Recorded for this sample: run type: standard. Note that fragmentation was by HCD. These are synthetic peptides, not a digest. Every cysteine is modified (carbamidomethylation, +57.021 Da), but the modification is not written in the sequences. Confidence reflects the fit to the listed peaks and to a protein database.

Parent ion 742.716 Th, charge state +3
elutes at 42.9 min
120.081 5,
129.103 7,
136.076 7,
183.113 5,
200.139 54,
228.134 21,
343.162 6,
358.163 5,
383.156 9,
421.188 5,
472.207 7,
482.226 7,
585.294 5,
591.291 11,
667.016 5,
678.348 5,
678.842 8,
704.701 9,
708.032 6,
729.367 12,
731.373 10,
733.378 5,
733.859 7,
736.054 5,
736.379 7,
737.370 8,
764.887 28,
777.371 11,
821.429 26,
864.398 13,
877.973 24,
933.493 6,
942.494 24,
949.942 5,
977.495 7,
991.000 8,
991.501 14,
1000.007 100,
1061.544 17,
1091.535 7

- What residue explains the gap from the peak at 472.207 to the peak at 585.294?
  A difference of 113.087 is observed; it matches leucine or isoleucine (L/I), residue mass 113.084.

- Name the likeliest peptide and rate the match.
  NLDELLATHKNLSWGLNCK (0.99)

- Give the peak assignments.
  129.10 is y1-H2O | 200.14 is a2 | 228.13 is b2 | 343.16 is b3 | 358.16 is int. LDE | 421.19 is y3 | 472.21 is b4 | 585.29 is b5 | 591.29 is y5 | 678.84 is y11++ | 704.70 is y18+++ | 729.37 is y12++ | 764.89 is y13++ | 777.37 is y6 | 821.43 is y14++ | 864.40 is y7 | 877.97 is y15++ | 933.49 is y16-H2O++ | 942.49 is y16++ | 977.50 is y8 | 991.00 is y17-H2O++ | 991.50 is y17-NH3++ | 1000.01 is y17++ | 1091.54 is y9